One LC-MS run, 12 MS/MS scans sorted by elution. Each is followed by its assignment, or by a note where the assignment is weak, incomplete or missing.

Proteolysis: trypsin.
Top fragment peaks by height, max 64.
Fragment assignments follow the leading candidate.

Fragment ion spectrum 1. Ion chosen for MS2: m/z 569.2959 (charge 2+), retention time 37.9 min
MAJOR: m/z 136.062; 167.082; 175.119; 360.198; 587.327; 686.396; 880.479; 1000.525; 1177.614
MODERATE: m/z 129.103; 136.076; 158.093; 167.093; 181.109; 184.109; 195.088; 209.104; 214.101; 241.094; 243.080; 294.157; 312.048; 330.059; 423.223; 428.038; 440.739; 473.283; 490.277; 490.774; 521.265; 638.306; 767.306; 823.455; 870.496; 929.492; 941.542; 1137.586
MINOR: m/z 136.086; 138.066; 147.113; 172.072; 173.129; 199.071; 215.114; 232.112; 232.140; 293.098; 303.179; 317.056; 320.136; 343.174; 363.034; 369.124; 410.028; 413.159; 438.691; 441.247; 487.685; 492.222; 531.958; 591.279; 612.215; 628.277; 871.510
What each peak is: none made
Candidate: not identified

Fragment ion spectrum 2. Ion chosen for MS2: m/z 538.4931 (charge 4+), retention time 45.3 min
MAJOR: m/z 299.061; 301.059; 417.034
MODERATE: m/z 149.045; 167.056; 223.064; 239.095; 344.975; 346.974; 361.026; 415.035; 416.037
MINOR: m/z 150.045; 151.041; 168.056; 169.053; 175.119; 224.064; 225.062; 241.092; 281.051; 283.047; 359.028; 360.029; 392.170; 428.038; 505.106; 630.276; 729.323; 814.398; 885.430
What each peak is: 175.119: y1 +R, 392.170: y3 +C(cam)G, 630.276: y5 +TH, 814.398: y7 +AL, 885.430: y8 +A
Candidate: DRDM(ox)VDAFYHAALTHC(cam)GR [probable]
Molecular formula: C90H135N29O29S2; Theoretical neutral mass: 2149.9422 Da; Error: +0.5 ppm

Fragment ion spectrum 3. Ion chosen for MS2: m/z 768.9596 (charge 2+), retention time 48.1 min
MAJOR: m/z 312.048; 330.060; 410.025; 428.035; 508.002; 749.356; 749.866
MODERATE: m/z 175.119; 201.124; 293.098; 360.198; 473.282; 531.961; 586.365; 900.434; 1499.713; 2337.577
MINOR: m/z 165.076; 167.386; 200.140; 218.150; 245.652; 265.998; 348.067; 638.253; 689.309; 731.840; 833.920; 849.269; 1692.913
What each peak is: 175.119: y1 +R, 360.198: y4 +AGG, 473.282: y5 +L, 586.365: y6 +I
Candidate: QLPLESVALILAGGR [likely]

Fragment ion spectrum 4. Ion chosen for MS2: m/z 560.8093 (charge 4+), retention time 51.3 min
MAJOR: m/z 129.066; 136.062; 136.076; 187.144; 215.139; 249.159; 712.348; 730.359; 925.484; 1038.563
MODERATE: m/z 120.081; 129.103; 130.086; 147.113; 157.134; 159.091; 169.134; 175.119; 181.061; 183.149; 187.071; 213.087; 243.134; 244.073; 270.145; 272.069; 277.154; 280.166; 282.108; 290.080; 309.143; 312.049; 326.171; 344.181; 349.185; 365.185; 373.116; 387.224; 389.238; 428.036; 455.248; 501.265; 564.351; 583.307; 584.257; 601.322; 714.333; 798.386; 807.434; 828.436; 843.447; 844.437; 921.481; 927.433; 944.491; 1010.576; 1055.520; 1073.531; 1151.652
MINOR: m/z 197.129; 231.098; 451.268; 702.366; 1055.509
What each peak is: 175.119: y1 +R, 451.268: y3 +YL, 564.351: y4 +I, 807.434: y6 +QD, 921.481: y7 +N, 365.185: b6++, 828.436: b7 +V, 925.484: b8 +P, 1038.563: b9 +L, 1151.652: b10 +L, 1010.576: a9, 136.076: Imm-Y
Candidate: RRDETAVPLLAPNQDIYLR [confident]
Molecular formula: C98H162N30O30; Theoretical neutral mass: 2239.2073 Da; Error: +0.3 ppm

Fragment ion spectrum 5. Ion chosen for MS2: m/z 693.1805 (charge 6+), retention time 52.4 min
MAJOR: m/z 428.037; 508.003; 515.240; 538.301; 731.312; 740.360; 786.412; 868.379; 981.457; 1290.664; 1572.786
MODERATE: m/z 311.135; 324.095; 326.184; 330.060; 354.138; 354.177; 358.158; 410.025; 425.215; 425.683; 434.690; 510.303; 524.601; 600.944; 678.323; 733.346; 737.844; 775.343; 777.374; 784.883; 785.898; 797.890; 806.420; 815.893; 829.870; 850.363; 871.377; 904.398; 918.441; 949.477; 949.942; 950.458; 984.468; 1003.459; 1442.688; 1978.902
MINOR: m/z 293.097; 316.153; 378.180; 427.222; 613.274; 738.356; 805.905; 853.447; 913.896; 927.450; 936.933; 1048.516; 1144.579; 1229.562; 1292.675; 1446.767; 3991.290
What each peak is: 378.180: y3 +C(cam)AK, 515.240: y4 +H, 731.312: y6 +TD, 868.379: y7 +H, 434.690: y7++, 981.457: y8 +L, 1290.664: y11 +PVI, 1446.767: y13 +GV, 316.153: b3 +TDV, 740.360: b8, 853.447: b9 +I, 850.363: y7-H2O, 425.683: y7-H2O++, 354.177: int(PQGA), 425.215: int(PQGAA), 538.301: int(PQGAAI)
Candidate: TDVPQGAAILGAISGAHHVHQM(ox)AEHYGVPVILHTDHC(cam)AK [probable]
Molecular formula: C181H281N55O54S2; Theoretical neutral mass: 4153.0374 Da; Error: +0.5 ppm

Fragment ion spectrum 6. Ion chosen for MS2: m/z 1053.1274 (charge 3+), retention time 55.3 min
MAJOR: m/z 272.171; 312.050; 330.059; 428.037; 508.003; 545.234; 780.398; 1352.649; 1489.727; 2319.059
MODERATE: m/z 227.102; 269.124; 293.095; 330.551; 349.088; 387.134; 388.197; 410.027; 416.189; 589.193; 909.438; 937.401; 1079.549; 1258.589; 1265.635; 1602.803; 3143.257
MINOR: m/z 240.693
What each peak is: none made
Candidate: none found

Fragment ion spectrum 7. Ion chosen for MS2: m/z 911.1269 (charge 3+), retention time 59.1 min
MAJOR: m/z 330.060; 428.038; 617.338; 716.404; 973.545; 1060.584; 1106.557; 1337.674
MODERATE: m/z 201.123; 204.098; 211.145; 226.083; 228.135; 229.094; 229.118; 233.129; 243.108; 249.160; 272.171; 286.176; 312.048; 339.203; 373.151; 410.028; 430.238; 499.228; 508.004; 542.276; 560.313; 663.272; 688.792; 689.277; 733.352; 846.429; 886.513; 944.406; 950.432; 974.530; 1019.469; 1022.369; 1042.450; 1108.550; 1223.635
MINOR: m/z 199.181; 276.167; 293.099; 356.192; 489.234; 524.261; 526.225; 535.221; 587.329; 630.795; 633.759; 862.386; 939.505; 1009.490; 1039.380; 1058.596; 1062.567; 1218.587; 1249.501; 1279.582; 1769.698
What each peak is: 276.167: y2 +TR, 560.313: y5 +GNI, 617.338: y6 +G, 716.404: y7 +V, 886.513: y9 +GI, 973.545: y10 +S, 1060.584: y11 +S, 1223.635: y12 +Y, 1337.674: y13 +N, 286.176: b3 +SVV, 1019.469: b10, 339.203: b4-H2O, 228.135: int(IN), 229.094: int(GGN)
Candidate: SVVAQYGNEAVYINYSSGIVGGNITR [probable]
Molecular formula: C120H187N33O40; Theoretical neutral mass: 2730.3613 Da; Error: -0.9 ppm

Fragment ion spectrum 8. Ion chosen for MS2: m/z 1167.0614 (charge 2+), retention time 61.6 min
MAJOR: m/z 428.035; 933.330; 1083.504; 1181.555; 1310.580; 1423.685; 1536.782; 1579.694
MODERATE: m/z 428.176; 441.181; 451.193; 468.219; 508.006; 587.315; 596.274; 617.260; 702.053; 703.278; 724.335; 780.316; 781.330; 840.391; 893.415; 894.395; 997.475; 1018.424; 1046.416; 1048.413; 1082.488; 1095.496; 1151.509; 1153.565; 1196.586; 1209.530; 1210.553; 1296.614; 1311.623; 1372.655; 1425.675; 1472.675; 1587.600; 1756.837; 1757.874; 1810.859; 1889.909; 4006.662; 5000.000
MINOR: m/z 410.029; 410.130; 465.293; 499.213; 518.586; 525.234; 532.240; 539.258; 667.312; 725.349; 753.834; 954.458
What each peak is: 1082.488: y9, 1181.555: y10 +V, 1310.580: y11 +E, 1423.685: y12 +L, 1536.782: y13 +I, 1756.837: y15 +GY, 617.260: b6-NH3, 780.316: b7-NH3, 893.415: b8-NH3
Candidate: IEGNYGYILEVNC(cam)QTDFVAK [probable]
Molecular formula: C104H157N25O34S; Theoretical neutral mass: 2332.1045 Da; Error: +1.6 ppm

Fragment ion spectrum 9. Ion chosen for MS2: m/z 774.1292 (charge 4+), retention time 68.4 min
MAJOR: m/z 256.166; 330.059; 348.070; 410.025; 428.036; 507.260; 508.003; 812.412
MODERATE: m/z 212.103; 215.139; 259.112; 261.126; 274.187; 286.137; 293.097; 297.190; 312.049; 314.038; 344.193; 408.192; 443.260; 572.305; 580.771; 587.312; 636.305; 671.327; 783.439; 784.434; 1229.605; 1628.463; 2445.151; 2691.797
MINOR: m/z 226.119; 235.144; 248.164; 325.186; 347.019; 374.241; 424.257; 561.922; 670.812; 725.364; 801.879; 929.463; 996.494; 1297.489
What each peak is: 408.192: y4, 507.260: y5 +V, 636.305: y6 +E, 256.166: b3 +LAA, 1229.605: b23++, 344.193: y4-CH4SO, 443.260: y5-CH4SO, 572.305: y6-CH4SO, 929.463: y9-CH4SO
Candidate: LAAISDWTAENVHHAIQATADELEVGM(ox)GK [possible]

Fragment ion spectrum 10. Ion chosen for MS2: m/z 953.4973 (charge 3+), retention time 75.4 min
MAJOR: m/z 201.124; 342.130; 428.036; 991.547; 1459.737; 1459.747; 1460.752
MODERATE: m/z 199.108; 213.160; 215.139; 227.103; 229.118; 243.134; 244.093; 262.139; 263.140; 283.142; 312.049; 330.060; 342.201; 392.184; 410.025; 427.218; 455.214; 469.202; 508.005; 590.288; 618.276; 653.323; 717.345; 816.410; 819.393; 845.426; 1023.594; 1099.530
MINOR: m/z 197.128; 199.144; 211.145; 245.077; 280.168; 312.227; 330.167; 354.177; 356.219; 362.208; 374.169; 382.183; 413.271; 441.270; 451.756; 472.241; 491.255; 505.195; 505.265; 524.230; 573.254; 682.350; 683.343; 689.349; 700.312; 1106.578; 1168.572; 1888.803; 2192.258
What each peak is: 262.139: y2 +DK, 653.323: y5 +YEV, 991.547: y8 +PIK, 1106.578: y9 +D, 1459.747: y13, 229.118: b2 +DL, 455.214: b4 +PE, 472.241: y4-H2O, 201.124: a2, 427.218: a4, 283.142: int(PAN), 312.227: int(VVI), 342.130: int(PED), 342.201: int(VIE), 354.177: int(PANA), 356.219: int(IEI), 362.208: int(YVV), 392.184: int(DIY), 441.270: int(VVIE), 469.202: int(PANAD), 618.276: int(PEDIY), 717.345: int(PEDIYV), 1460.752: y13 iso1
Candidate: DLPEDIYVVIEIPANADPIKYEVDK [probable]
Molecular formula: C131H204N28O43; Theoretical neutral mass: 2857.4637 Da; Error: +2.2 ppm

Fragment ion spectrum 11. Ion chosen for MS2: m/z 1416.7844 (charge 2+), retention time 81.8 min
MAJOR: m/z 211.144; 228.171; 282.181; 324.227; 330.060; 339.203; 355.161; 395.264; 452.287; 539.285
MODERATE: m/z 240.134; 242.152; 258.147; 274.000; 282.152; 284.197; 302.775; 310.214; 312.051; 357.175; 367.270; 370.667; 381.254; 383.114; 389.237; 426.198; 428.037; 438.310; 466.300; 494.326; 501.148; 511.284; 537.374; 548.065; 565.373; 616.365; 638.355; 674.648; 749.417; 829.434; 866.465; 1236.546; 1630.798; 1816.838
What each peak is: 389.237: y3 +IEK, 616.365: y5 +QV, 242.152: b3 +AVA, 339.203: b4 +P, 452.287: b5 +L, 565.373: b6 +L, 258.147: y2-H2O, 537.374: a6
Candidate: AVAPLLPAADALVLDSTELNIEQVIEK [possible]

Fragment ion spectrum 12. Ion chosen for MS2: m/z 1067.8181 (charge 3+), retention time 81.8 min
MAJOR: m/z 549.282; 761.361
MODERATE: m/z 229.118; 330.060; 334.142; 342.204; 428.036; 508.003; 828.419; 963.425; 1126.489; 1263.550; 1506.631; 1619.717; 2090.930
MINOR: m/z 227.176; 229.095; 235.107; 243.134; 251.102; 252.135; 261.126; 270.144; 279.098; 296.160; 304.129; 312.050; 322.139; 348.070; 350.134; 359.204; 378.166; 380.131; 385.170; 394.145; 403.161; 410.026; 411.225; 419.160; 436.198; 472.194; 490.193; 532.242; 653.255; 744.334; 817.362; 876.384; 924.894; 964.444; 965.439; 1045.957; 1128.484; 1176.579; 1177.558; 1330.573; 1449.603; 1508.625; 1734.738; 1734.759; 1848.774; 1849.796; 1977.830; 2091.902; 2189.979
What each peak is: 436.198: y3 +TC(cam)R, 549.282: y4 +L, 761.361: y6 +PD, 876.384: y7 +D, 963.425: y8 +S, 1126.489: y9 +Y, 1263.550: y10 +H, 1449.603: y12 +GE, 1506.631: y13 +G, 1619.717: y14 +L, 1734.738: y15 +D, 1848.774: y16 +N, 924.894: y16++, 1977.830: y17 +E, 2090.930: y18 +L, 1045.957: y18++, 2189.979: y19 +V, 229.118: b2 +DL, 342.204: b3 +I, 744.334: y6-NH3, 411.225: b4-H2O, 227.176: int(LI), 235.107: int(SF), 243.134: int(LE), 251.102: int(YS), 279.098: int(DY), 304.129: int(SSF-H2O), 322.139: int(SSF), 334.142: int(FAD), 350.134: int(ADY), 378.166: int(DYV)
Candidate: DLISSFADYVLENDLGGEHYSDPDLTC(cam)R [confident]
Molecular formula: C138H205N35O51S; Theoretical neutral mass: 3200.4244 Da; Error: +2.5 ppm